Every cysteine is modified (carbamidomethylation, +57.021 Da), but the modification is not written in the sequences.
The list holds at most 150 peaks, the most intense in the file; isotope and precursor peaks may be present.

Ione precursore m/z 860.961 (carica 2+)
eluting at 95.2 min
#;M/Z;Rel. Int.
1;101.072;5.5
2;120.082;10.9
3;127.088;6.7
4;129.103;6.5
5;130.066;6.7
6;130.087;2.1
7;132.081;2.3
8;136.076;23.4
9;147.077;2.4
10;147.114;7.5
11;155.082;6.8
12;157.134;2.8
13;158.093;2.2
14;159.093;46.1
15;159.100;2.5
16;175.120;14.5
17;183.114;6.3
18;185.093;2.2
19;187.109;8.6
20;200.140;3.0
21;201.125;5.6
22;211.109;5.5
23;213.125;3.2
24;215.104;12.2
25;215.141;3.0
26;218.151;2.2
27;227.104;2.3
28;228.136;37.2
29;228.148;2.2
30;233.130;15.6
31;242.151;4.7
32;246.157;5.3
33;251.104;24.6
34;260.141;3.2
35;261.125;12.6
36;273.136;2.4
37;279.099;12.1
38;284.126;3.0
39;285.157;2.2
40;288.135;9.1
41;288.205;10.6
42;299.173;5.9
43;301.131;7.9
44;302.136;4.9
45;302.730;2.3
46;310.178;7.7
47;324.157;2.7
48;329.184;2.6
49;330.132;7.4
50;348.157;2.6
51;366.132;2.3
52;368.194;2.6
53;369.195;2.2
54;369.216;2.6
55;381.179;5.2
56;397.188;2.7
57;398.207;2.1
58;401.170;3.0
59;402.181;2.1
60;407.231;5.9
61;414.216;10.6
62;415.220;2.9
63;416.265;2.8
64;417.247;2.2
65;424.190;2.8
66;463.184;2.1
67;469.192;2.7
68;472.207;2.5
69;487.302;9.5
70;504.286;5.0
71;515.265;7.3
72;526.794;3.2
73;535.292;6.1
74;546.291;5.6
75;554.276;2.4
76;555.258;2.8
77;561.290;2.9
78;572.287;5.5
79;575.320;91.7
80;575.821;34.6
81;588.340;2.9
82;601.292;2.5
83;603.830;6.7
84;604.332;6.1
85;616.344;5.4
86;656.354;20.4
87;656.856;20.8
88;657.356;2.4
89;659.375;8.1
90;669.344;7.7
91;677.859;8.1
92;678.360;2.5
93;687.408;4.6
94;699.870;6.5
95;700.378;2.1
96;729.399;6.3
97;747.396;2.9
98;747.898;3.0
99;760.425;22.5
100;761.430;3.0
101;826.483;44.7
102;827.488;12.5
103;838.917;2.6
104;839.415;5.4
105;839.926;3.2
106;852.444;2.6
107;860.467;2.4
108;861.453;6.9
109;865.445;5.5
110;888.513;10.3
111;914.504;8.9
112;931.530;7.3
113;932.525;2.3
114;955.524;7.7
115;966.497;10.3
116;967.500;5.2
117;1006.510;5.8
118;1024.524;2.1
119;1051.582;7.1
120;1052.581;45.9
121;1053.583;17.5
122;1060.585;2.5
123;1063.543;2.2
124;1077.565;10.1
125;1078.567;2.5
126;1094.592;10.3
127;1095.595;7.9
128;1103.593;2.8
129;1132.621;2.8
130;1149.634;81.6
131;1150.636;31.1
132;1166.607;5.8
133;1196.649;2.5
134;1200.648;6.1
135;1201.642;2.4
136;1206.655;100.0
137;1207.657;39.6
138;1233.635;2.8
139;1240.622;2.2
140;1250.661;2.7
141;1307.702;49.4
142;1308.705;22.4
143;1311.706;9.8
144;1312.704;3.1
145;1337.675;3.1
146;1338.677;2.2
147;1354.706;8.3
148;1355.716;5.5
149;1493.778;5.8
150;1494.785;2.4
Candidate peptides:
1. LNWTGPPEPIEAAVAR, probability 99%
Monoisotopic mass: 1719.8944 Da
Protein match: Lactotransferrin (LTF, P02788)
Protein positions: 155-170
Observed mass: 1719.907 Da
Residues whose order the peaks leave open: L1-N2, P9-I10, A13-V14
Peak identities:
* 127.088 = internal GP-CO
* 155.082 = internal GP
* 158.093 = y1-NH3
* 159.093 = immonium W
* 175.120 = y1
* 200.140 = a2
* 211.109 = b2-NH3
* 227.104 = internal PE
* 228.136 = b2
* 228.148 = y2-H2O
* 242.151 = internal AAV
* 246.157 = y2
* 260.141 = internal WT-CO
* 273.136 = internal NW-CO
* 288.135 = internal WT
* 301.131 = internal NW
* 324.157 = internal PPE
* 381.179 = internal GPPE
* 397.188 = b3-NH3
* 402.181 = internal NWT
* 414.216 = b3
* 415.220 = b3 isotope
* 416.265 = y4
* 487.302 = y5
* 515.265 = b4
* 526.794 = y10^2
* 554.276 = b5-H2O
* 555.258 = b5-NH3
* 572.287 = b5
* 575.320 = y11^2
* 575.821 = y11^2 isotope
* 603.830 = y12^2
* 604.332 = y12^2 isotope
* 616.344 = y6
* 669.344 = b6
* 747.396 = y14^2
* 747.898 = y14^2 isotope
* 826.483 = y8
* 827.488 = y8 isotope
* 852.444 = parent-NH3^2
* 955.524 = y9
* 1052.581 = y10
* 1053.583 = y10 isotope
* 1149.634 = y11
* 1150.636 = y11 isotope
* 1206.655 = y12
* 1207.657 = y12 isotope
* 1307.702 = y13
* 1308.705 = y13 isotope
* 1493.778 = y14
* 1494.785 = y14 isotope

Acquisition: The sample was sourced from Homo sapiens. Conditions of this sample: material: saliva; clinical group: healthy; fraction: 5. Acquired with HCD fragmentation.